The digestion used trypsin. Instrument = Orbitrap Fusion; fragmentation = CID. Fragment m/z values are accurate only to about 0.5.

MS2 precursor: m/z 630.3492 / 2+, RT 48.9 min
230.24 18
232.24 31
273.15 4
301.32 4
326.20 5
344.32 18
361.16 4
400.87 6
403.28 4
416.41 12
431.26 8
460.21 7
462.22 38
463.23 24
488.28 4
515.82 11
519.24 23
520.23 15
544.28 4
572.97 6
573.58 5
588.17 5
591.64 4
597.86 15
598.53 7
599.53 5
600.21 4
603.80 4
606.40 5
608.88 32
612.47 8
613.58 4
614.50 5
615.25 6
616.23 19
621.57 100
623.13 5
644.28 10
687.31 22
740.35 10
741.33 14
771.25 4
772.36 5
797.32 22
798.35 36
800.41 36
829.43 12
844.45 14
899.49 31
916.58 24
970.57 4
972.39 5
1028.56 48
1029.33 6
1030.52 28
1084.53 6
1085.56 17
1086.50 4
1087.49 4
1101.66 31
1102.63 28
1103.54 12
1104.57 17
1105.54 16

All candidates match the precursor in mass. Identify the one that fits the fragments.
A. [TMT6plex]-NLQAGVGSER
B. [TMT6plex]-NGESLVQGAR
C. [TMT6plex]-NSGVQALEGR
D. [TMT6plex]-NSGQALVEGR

D, sequence [TMT6plex]-NSGQALVEGR. Looking at matched b and y ions, we get 3 for A, 6 for B, 12 for C and 17 for D.

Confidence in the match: 99%
Peaks accounted for:
* 232.24 = y2
* 361.16 = y3
* 644.28 = y6
* 772.36 = y7
* 829.43 = y8
* 916.58 = y9
* 344.32 = b1
* 431.26 = b2
* 488.28 = b3
* 616.23 = b4
* 687.31 = b5
* 800.41 = b6
* 899.49 = b7
* 1028.56 = b8
* 1085.56 = b9
* 403.28 = a2
* 621.57 = precursor-H2O(2+)
* 1086.50 = b9 iso1